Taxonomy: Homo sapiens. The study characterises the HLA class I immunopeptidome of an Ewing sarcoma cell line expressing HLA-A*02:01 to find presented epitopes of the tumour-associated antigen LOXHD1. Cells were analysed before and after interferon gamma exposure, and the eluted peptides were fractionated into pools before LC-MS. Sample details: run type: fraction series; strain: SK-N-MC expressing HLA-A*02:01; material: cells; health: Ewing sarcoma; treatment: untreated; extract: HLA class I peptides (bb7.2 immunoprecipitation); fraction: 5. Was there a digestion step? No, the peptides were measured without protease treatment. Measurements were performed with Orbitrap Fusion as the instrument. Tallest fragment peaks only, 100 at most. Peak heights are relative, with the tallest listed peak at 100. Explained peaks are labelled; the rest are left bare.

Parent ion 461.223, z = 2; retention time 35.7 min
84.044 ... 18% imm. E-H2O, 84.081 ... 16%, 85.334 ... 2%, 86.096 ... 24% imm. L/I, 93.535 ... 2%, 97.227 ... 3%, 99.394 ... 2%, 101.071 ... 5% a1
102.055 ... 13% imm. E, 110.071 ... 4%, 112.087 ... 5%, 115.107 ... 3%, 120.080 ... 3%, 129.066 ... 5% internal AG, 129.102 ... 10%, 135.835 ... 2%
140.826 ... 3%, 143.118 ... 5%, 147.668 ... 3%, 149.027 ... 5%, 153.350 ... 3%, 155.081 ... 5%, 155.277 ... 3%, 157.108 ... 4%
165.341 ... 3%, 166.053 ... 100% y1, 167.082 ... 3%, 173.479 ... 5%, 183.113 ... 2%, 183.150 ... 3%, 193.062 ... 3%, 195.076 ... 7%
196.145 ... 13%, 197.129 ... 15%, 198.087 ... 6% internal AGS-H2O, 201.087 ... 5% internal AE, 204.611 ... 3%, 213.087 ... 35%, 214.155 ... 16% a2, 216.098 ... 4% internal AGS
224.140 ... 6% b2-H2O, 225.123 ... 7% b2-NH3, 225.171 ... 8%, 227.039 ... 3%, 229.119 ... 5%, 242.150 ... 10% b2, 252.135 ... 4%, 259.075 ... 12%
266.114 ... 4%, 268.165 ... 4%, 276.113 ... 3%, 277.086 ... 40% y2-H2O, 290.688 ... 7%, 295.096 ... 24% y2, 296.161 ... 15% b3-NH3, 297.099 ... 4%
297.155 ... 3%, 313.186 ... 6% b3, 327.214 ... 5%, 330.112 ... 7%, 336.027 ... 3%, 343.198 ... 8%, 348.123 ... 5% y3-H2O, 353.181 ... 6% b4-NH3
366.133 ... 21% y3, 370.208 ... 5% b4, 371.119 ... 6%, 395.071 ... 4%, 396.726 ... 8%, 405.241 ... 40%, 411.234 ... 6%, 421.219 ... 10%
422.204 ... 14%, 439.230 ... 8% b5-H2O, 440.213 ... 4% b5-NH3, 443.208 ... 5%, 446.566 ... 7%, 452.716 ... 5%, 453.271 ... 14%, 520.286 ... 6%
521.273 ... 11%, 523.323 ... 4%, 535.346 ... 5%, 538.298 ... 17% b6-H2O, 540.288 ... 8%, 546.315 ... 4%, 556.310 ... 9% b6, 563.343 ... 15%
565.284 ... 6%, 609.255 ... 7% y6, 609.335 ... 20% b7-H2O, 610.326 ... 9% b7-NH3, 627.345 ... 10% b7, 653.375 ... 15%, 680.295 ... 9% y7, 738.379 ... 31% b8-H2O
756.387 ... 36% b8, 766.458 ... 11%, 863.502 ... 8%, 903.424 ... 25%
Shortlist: {"QLAGSVAEM[Oxidation]": "secure"}
Modified residues: oxidation on M9 | Chemical formula: C37H64N10O15S | Cleavages seen: 6 of 8 | Neutral mass: 920.431 Da